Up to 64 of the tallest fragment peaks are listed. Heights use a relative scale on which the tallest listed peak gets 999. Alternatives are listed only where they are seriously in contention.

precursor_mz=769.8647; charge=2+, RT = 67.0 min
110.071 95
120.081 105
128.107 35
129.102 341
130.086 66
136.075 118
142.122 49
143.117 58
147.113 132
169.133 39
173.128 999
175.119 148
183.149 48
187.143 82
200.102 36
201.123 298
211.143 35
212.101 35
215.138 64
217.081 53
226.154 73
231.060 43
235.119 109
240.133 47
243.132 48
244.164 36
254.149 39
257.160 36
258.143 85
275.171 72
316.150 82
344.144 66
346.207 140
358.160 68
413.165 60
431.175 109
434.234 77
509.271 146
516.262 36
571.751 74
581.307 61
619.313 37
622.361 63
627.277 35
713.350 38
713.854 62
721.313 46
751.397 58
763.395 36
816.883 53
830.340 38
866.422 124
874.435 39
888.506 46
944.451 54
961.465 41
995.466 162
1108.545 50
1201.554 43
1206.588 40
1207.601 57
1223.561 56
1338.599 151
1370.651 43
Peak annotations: 129.102 (y1-H2O+) | 130.086 (y1-NH3+) | 136.075 (Y immonium) | 147.113 (y1+) | 173.128 (a2+) | 200.102 (internal AQ) | 201.123 (b2+) | 215.138 (internal LE-CO) | 231.060 (internal DD) | 243.132 (internal LE) | 257.160 (y2-H2O+) | 258.143 (y2-NH3+) | 275.171 (y2+) | 316.150 (b3+) | 344.144 (internal IDD) | 346.207 (y3+) | 358.160 (internal DLE) | 413.165 (b4-H2O+) | 431.175 (b4+) | 509.271 (y4+) | 751.397 (y6+) | 866.422 (y7+) | 995.466 (y8+) | 1108.545 (y9+) | 1338.599 (y11+)
Peptide: SIDDLEDELYAQK, probability 99%
Calculated mass: 1537.7148 Da; Mass error: +0.0 ppm; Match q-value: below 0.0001; Protein match: Tropomyosin alpha-1 chain (Tpm1, P04692); Position in protein: 252-264; Observed mass: 1537.715 Da

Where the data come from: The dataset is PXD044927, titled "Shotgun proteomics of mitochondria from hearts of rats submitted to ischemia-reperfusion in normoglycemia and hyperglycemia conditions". The sample comes from Rattus norvegicus. Sample conditions: material: cardiac mitochondria; treatment: ex vivo ischemia-reperfusion; medium: hyperglycemic Krebs-Henseleit buffer. The digest was prepared with trypsin. Note that the instrument was Q Exactive HF.